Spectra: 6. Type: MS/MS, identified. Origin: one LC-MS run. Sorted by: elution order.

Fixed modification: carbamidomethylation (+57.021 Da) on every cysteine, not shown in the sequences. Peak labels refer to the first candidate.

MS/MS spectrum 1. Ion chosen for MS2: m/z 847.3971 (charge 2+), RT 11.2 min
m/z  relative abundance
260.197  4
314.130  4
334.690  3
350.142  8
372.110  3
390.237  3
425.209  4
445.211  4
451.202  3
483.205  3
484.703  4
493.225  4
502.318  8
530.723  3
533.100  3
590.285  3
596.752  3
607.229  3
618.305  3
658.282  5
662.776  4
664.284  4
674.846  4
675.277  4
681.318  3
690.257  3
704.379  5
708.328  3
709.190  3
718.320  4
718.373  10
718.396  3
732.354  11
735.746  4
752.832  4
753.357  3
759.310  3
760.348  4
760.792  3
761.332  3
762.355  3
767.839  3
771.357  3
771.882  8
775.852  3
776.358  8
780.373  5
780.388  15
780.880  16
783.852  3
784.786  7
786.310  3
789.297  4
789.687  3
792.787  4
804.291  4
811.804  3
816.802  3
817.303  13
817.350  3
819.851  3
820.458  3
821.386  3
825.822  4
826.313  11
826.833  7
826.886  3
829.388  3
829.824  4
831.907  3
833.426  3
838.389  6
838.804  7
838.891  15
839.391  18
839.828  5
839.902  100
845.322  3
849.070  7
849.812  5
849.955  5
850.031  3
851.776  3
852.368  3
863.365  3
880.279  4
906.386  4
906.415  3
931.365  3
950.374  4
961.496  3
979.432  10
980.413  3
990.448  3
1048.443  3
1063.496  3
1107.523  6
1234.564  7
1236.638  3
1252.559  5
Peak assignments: [(260.197, "y2+ +LK"), (502.318, "y4+ +LE"), (704.379, "y6+ +SD"), (833.426, "y7+ +E"), (1063.496, "y9+ +ET"), (760.348, "b7+"), (990.448, "b9+ +TE"), (596.752, "b11++ +SD"), (1234.564, "y11-NH3+"), (425.209, "b4-H2O+"), (530.723, "b10-NH3++"), (732.354, "a7+"), (838.389, "precursor-H2O++"), (838.891, "precursor-NH3++"), (839.391, "precursor-NH3++ iso1")]
Interpretation: KNAESTETESDLELK
Probability correct: 90%
Precursor mass error: -15.2 ppm; Explained intensity: 17%; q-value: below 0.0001; Precursor neutral mass: 1692.780 Da

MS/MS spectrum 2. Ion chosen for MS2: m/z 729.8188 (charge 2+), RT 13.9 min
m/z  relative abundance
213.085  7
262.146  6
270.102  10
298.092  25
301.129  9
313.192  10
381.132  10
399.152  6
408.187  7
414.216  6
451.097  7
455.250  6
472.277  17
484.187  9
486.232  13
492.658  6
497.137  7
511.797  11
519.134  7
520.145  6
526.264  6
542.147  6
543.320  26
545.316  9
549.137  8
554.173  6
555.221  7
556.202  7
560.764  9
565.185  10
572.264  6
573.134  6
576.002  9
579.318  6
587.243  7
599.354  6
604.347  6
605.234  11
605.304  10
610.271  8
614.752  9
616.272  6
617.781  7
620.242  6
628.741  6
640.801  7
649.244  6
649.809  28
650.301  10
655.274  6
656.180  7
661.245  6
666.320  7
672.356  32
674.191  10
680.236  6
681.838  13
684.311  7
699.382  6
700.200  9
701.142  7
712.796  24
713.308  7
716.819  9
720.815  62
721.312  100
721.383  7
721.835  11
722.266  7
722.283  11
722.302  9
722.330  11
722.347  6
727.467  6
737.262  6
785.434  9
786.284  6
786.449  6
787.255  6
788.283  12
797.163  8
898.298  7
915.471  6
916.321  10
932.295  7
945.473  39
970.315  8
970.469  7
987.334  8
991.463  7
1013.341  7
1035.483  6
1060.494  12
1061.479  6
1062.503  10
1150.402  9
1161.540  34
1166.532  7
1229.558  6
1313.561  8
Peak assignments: [(262.146, "y2+ +SR"), (472.277, "y4+ +PL"), (543.320, "y5+ +A"), (672.356, "y6+ +E"), (785.434, "y7+ +L"), (945.473, "y8+ +C"), (1060.494, "y9+ +D"), (1161.540, "y10+ +T"), (649.809, "y11++ +H"), (298.092, "b2+ +CH"), (674.191, "b5+ +TDC"), (916.321, "b7+ +LE"), (987.334, "b8+ +A"), (455.250, "y4-NH3+"), (572.264, "y10-H2O++"), (640.801, "y11-H2O++"), (381.132, "b3-H2O+"), (656.180, "b5-H2O+"), (898.298, "b7-H2O+"), (270.102, "a2+"), (720.815, "precursor-H2O++"), (721.312, "precursor-NH3++")]
Interpretation: CHTDCLEAPLSR
Probability correct: 99%
Precursor mass error: -11.0 ppm; Explained intensity: 44%; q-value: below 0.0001; Precursor neutral mass: 1457.623 Da

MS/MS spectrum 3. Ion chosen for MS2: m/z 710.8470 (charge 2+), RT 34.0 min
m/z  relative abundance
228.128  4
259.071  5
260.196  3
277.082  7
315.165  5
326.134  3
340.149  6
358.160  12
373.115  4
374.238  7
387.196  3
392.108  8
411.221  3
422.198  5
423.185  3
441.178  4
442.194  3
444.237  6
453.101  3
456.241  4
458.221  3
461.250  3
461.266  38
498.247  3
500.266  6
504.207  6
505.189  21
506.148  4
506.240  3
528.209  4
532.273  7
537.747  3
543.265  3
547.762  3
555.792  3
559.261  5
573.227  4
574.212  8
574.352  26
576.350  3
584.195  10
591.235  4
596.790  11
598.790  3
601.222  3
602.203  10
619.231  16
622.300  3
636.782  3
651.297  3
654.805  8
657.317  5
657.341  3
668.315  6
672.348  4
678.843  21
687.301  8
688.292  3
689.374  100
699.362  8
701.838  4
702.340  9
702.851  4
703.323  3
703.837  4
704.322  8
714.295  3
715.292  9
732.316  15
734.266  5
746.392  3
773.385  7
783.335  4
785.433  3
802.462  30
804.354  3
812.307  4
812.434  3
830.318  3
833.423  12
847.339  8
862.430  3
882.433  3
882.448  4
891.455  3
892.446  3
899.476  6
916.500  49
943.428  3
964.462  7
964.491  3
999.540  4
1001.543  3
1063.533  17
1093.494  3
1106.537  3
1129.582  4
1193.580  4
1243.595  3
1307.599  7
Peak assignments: [(260.196, "y2+ +IK"), (374.238, "y3+ +N"), (461.266, "y4+ +S"), (574.352, "y5+ +I"), (689.374, "y6+ +D"), (802.462, "y7+ +I"), (916.500, "y8+ +N"), (1063.533, "y9+ +M[Oxidation]"), (532.273, "y9++"), (596.790, "y10++ +E"), (1307.599, "y11+ +D"), (358.160, "b3+ +LDE"), (505.189, "b4+ +M[Oxidation]"), (619.231, "b5+ +N"), (732.316, "b6+ +I"), (847.339, "b7+ +D"), (444.237, "y4-NH3+"), (672.348, "y6-NH3+"), (785.433, "y7-NH3+"), (899.476, "y8-NH3+"), (999.540, "y9-CH4SO+"), (1243.595, "y11-CH4SO+"), (340.149, "b3-H2O+"), (601.222, "b5-H2O+"), (602.203, "b5-NH3+"), (668.315, "b6-CH4SO+"), (714.295, "b6-H2O+"), (715.292, "b6-NH3+"), (830.318, "b7-NH3+"), (591.235, "a5+"), (704.322, "a6+"), (678.843, "precursor-CH4SO++"), (701.838, "precursor-H2O++"), (702.340, "precursor-NH3++"), (259.071, "EM[Oxidation]-H2O internal"), (277.082, "EM[Oxidation] internal"), (315.165, "ISN internal"), (392.108, "DEM[Oxidation] internal"), (456.241, "NIDI internal"), (504.207, "EM[Oxidation]NI internal"), (506.148, "DEM[Oxidation]N internal")]
Interpretation: LDEM[Oxidation]NIDISNIK
Probability correct: 99%
Precursor mass error: -8.5 ppm; Explained intensity: 68%; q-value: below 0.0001; Precursor neutral mass: 1419.679 Da

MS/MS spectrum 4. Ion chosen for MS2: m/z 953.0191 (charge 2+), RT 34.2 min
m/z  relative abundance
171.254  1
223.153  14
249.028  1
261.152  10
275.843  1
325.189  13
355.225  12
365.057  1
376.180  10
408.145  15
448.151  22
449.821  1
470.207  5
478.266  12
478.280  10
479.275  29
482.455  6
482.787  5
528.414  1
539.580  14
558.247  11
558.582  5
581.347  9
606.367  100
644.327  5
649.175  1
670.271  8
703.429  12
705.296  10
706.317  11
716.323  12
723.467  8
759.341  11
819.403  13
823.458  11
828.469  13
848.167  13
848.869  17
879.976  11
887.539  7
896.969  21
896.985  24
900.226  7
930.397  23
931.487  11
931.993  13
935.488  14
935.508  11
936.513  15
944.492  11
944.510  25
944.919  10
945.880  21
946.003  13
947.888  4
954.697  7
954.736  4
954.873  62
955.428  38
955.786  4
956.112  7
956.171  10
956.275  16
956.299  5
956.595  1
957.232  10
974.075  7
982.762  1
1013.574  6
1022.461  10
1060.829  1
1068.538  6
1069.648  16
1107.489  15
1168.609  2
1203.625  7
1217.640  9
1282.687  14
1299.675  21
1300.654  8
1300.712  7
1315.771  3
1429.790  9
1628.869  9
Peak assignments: [(261.152, "y2+ +NK"), (376.180, "y3+ +D"), (931.487, "y8+"), (1299.675, "y12+"), (478.280, "b5+"), (606.367, "b6+ +K"), (703.429, "b7+ +P"), (887.539, "b9+ +LA"), (879.976, "b17++"), (1282.687, "y12-NH3+"), (479.275, "b10-NH3++"), (1069.648, "b11-H2O+"), (223.153, "a2+"), (944.510, "precursor-NH3++")]
Interpretation: LHGGLKPLASLLNNTDNK
Probability correct: 90%
Precursor mass error: -12.8 ppm; Explained intensity: 29%; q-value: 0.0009; Precursor neutral mass: 1904.024 Da

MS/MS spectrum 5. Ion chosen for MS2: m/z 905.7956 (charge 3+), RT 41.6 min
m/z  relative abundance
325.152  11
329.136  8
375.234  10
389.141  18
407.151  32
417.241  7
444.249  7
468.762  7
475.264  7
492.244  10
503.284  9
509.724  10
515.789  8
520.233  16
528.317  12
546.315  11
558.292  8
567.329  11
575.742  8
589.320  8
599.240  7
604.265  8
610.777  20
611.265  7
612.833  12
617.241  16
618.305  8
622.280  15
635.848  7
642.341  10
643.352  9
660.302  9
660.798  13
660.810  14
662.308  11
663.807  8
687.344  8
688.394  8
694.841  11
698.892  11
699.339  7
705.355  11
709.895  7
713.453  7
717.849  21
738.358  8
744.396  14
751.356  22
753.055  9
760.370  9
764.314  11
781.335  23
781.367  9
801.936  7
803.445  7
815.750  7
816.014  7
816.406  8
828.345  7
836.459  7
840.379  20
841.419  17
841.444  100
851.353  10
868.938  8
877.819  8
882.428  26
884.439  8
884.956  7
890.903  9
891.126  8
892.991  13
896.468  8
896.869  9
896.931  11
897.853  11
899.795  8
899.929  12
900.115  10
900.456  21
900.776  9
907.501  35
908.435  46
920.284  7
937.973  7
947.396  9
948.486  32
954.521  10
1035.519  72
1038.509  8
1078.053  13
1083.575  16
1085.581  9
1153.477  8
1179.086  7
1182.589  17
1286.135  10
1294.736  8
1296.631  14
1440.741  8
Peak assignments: [(528.317, "y4+"), (643.352, "y5+ +D"), (744.396, "y6+ +T"), (841.444, "y7+ +P"), (954.521, "y8+ +L"), (1083.575, "y9+ +E"), (642.341, "y11++ +SI"), (698.892, "y12++ +L"), (1078.053, "y19++"), (1179.086, "y21++ +TT"), (618.305, "b7+"), (610.777, "b12++"), (660.302, "b13++ +V"), (760.370, "b15++ +LS"), (937.973, "b18++ +IEL"), (468.762, "y8-H2O++"), (520.233, "b11-H2O++"), (751.356, "b15-H2O++"), (899.795, "precursor-H2O+++"), (900.115, "precursor-NH3+++"), (660.798, "b13++ iso1"), (900.456, "precursor-NH3+++ iso1")]
Interpretation: GTLSTTGHSTNYVLSIELPTDRPQK
Probability correct: 99%
Precursor mass error: -8.3 ppm; Explained intensity: 27%; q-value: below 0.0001; Precursor neutral mass: 2714.365 Da

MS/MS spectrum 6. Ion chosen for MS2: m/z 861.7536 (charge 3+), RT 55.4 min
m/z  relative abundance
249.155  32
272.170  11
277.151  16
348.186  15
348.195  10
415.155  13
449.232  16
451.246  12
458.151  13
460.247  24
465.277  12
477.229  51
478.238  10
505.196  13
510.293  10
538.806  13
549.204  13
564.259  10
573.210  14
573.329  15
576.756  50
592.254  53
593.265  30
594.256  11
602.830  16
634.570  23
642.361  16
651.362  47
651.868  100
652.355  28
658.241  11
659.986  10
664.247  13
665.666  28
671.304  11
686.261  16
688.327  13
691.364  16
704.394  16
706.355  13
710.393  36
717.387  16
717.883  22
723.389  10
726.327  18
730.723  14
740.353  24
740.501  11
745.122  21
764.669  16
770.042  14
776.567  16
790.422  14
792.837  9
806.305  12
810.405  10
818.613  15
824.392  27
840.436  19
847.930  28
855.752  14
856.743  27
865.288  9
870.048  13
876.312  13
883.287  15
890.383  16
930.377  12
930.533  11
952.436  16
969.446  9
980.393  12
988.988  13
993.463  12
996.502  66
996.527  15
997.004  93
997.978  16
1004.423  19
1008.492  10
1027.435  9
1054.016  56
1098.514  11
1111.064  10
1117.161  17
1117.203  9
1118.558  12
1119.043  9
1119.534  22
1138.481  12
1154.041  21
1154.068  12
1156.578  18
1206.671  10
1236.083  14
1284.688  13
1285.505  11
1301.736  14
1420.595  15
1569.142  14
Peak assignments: [(272.170, "y2+ +PR"), (460.247, "y4+ +ST"), (573.329, "y5+ +L"), (710.393, "y6+ +H"), (510.293, "y9++ +PLV"), (538.806, "y10++ +G"), (602.830, "y12++ +GA"), (1301.736, "y13+ +P"), (651.362, "y13++"), (790.422, "y15++ +FM"), (996.502, "y19++"), (1054.016, "y20++ +D"), (1118.558, "y21++ +E"), (1154.068, "y22++ +A"), (277.151, "b2+ +IY"), (348.195, "b3+ +A"), (477.229, "b4+ +E"), (592.254, "b5+ +D"), (890.383, "b8+ +PSN"), (1004.423, "b9+ +N"), (1284.688, "y13-NH3+"), (642.361, "y13-H2O++"), (671.304, "b6-H2O+"), (249.155, "a2+"), (449.232, "a4+"), (564.259, "a5+"), (855.752, "precursor-H2O+++"), (997.004, "y19++ iso1")]
Interpretation: IYAEDPSNNFMPGAGPLVHLSTPR
Probability correct: 99%
Precursor mass error: -7.7 ppm; Explained intensity: 37%; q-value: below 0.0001; Precursor neutral mass: 2582.239 Da

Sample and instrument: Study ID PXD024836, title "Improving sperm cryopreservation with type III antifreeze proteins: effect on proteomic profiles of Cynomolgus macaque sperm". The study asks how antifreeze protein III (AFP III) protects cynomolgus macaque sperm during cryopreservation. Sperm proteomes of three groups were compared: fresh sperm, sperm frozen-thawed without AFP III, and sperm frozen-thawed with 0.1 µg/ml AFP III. Sample conditions: organism: Macaca fascicularis; material: sperm. Digestion was done with trypsin. The instrument used was timsTOF Pro.